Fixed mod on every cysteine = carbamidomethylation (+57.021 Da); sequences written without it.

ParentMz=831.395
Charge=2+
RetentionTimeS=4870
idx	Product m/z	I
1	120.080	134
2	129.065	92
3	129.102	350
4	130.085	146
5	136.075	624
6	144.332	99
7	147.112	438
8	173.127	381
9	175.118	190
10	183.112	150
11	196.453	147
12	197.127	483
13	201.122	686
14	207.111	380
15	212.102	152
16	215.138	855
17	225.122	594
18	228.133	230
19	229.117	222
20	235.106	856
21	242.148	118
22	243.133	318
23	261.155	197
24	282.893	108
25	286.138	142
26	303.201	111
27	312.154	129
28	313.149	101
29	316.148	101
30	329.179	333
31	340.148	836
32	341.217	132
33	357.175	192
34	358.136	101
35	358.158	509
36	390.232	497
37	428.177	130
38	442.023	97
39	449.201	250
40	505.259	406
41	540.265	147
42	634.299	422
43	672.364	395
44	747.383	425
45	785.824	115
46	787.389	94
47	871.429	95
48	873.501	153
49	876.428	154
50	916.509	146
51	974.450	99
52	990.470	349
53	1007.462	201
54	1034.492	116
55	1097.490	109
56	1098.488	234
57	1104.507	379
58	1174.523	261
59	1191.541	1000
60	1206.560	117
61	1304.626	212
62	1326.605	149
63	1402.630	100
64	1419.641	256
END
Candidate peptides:
1) ELDLSNNELQ(+0.98)DSGVK, 99%
Mods: deamidation on Q10 | Formula: C68H112N18O30 | Matched intensity: 60% | Backbone bonds with an ion: 12 of 14 | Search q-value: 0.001 | Stretches of unproven order: E1-L2, G13-V14
Fragment annotation: {"y11+": 1191.541, "a2+": 215.138, "b3-H2O+": 340.148, "int(LS)": 201.122, "b2-H2O+": 225.122, "b3+": 358.158, "y4+": 390.232, "y1+": 147.112, "y7+": 747.383, "y6+": 634.299, "y5+": 505.259, "int(LS-CO)": 173.127, "y10+": 1104.507, "y1-H2O+": 129.102, "y9+": 990.470, "b2+": 243.133, "y11-NH3+": 1174.523, "y13+": 1419.641, "int(LD)": 229.117, "y12+": 1304.626, "int(NEL)": 357.175, "y8+": 876.428, "int(LS-H2O)": 183.112, "b5-H2O+": 540.265, "y1-NH3+": 130.085, "y3+": 303.201, "int(DLS)": 316.148, "int(NNE)": 358.136, "y13-NH3+": 1402.630}

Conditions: The sample was prepared from Sparus aurata. Conditions of this sample: material: skin mucus; treatment: repeated net-handling. Digestion protease: trypsin. The mass spectrometer was Q Exactive.